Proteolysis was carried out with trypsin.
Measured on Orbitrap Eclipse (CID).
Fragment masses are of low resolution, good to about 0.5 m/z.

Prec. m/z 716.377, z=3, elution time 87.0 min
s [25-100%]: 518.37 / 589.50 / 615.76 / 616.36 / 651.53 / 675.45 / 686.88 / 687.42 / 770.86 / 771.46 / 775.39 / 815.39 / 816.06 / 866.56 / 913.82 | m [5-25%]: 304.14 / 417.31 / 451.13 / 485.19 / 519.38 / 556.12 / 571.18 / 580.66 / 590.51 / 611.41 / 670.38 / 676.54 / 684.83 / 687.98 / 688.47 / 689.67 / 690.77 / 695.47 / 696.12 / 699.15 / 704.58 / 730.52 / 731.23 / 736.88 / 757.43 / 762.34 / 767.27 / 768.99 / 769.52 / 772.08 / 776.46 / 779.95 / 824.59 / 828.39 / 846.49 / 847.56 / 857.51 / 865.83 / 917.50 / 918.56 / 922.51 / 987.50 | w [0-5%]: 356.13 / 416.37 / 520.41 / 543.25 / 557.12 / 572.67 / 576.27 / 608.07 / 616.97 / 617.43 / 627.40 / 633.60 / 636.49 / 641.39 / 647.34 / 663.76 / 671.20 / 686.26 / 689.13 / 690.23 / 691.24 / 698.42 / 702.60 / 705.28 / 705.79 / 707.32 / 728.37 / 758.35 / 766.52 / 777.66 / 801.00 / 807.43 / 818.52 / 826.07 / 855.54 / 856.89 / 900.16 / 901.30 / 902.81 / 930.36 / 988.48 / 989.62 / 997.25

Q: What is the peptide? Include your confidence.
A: (tmtpro)-AEAVPEEEAAASVATLER
Posterior probability: 99%

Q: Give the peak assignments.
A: 304.14: y2, 417.31: y3, 518.37: y4, 519.38: y4 M+1, 589.50: y5, 590.51: y5 M+1, 615.76: b9²⁺, 651.53: b10²⁺, 675.45: b4, 676.54: b4 M+1, 686.88: b11²⁺, 736.88: y14²⁺, 757.43: y7-H2O, 758.35: y7-H2O M+1, 770.86: b13-H2O²⁺, 775.39: y7, 776.46: y7 M+1, 779.95: b13²⁺, 815.39: b14²⁺, 846.49: y8, 913.82: b16-H2O²⁺, 917.50: y9, 918.56: y9 M+1, 922.51: b16²⁺

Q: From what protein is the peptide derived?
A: Neurabin-2 (Ppp1r9b, Q6R891), residues 347 to 364.

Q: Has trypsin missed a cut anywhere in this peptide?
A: The peptide contains none.

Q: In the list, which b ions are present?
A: b4, b9, b10, b11, b13, b14 and b16.

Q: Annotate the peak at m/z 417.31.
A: m/z: 417.31 | Ion: y3 | Description: the last 3 residues (LER), charge 1+